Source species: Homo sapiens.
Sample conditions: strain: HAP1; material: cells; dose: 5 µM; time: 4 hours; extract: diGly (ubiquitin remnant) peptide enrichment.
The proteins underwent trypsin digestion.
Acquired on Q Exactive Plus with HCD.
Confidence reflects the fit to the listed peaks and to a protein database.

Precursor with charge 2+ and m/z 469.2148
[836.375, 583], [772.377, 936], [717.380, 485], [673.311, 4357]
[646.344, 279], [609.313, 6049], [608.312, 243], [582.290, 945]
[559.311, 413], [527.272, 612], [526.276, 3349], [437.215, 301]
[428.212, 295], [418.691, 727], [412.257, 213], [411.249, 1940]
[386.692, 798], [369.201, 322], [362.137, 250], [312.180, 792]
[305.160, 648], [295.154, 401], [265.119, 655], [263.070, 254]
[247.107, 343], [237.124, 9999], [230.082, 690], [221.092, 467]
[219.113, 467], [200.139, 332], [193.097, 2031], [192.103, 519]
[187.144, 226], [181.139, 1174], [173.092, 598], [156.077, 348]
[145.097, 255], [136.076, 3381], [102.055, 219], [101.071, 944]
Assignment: TYM[Oxidation]DVMR[Label:13C(6)]
P(correct): 0.99
Modifications: oxidation on M3 and a heavy SILAC label on R7 | Chemical formula: C32[13C]6H62N10O13S2 | Calculated monoisotopic mass: 936.4141 Da | Precursor error: +1.1 ppm | Bonds covered: 6 of 6 | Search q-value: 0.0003 | From protein: Splicing factor 3B subunit 1 (SF3B1, O75533) | Order not shown by the fragments: none
Peak labels: 136.08 Imm-Y, 181.14 y1+, 237.12 a2+, 247.11 b2-H2O+, 263.07 M[Oxidation]D internal, 265.12 b2+, 295.15 y2-NH3+, 312.18 y2+, 362.14 M[Oxidation]DV internal, 386.69 y6-CH4SO++, 411.25 y3+, 418.69 y6++, 437.22 precursor-CH4SO++, 526.28 y4+, 609.31 y5-CH4SO+, 673.31 y5+, 772.38 y6-CH4SO+, 836.38 y6+